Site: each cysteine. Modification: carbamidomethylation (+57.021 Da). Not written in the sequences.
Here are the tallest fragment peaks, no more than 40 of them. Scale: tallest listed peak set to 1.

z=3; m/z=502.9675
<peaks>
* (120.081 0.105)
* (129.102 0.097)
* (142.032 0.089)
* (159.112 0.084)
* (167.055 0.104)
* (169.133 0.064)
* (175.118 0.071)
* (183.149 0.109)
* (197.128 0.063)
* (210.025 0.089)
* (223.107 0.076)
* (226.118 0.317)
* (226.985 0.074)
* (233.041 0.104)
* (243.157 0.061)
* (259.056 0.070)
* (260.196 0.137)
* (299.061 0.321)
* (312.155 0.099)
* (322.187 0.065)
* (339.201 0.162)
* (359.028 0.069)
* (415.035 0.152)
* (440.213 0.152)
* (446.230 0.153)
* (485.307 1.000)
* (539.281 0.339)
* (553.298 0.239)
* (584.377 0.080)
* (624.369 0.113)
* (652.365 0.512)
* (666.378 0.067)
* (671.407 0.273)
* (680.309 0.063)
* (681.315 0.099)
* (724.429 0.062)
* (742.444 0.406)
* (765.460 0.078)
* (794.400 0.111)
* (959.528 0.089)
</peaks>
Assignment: VPVDQLLASVPQLK
Match confidence: 0.99
PTMs: none
Calculated monoisotopic mass: 1505.8817 Da
Precursor error: -0.7 ppm
Explained intensity: 66%
Bonds covered: 8 of 13
Organism: Pseudomonas aeruginosa
Identified fragments:
260.196,y2
485.307,y4
243.157,y4(2+)
584.377,y5
671.407,y6
742.444,y7
197.128,b2
539.281,b5
652.365,b6
129.102,y1-18
724.429,y7-18
169.133,a2
624.369,a6
226.118,int. PQ
312.155,int. PVD
339.201,int. PQL
440.213,int. PVDQ
553.298,int. PVDQL
666.378,int. PVDQLL

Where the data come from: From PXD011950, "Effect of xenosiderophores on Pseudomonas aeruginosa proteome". The sample analysed here came from Pseudomonas aeruginosa PAO1. Conditions of this sample: strain: PAO1; material: cell lysate; medium: iron-starvation medium. Proteins were digested with trypsin. The experiment used Q Exactive as its mass spectrometer.